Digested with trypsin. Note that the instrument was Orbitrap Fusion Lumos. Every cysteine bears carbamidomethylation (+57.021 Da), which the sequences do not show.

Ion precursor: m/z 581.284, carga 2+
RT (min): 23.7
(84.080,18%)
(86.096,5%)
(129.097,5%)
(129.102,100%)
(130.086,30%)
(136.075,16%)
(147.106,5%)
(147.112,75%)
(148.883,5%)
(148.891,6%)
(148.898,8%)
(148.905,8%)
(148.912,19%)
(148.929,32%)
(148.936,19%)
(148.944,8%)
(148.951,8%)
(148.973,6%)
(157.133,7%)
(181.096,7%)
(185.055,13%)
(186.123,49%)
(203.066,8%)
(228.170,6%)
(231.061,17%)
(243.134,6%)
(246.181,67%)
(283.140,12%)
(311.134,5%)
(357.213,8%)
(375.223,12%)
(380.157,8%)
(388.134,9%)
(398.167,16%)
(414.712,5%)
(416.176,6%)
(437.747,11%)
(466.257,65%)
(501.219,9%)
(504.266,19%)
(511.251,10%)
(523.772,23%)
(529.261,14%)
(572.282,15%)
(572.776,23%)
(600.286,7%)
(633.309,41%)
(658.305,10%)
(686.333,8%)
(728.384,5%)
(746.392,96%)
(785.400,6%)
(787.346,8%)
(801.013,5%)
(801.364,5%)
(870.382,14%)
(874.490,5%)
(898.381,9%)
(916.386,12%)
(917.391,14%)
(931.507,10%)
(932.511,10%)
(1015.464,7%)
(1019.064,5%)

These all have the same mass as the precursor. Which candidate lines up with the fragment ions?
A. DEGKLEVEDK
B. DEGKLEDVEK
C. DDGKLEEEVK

Choice C (DDGKLEEEVK).

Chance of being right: 0.99
Peak identities: [(84.080, "immonium K-NH3"), (86.096, "immonium L/I"), (129.102, "y1-H2O"), (130.086, "y1-NH3"), (147.112, "y1"), (186.123, "internal GK"), (203.066, "a2"), (228.170, "y2-H2O"), (231.061, "b2"), (243.134, "internal LE"), (246.181, "y2"), (357.213, "y3-H2O"), (375.223, "y3"), (388.134, "internal EEE"), (398.167, "b4-H2O"), (416.176, "b4"), (437.747, "y7(2+)"), (466.257, "y8(2+)"), (501.219, "internal LEEE"), (504.266, "y4"), (511.251, "b5-H2O"), (523.772, "y9(2+)"), (529.261, "b5"), (572.282, "p-H2O(2+)"), (572.776, "p-NH3(2+)"), (633.309, "y5"), (658.305, "b6"), (728.384, "y6-H2O"), (746.392, "y6"), (787.346, "b7"), (874.490, "y7"), (898.381, "b8-H2O"), (916.386, "b8"), (917.391, "b8 M+1"), (931.507, "y8"), (932.511, "y8 M+1"), (1015.464, "b9")]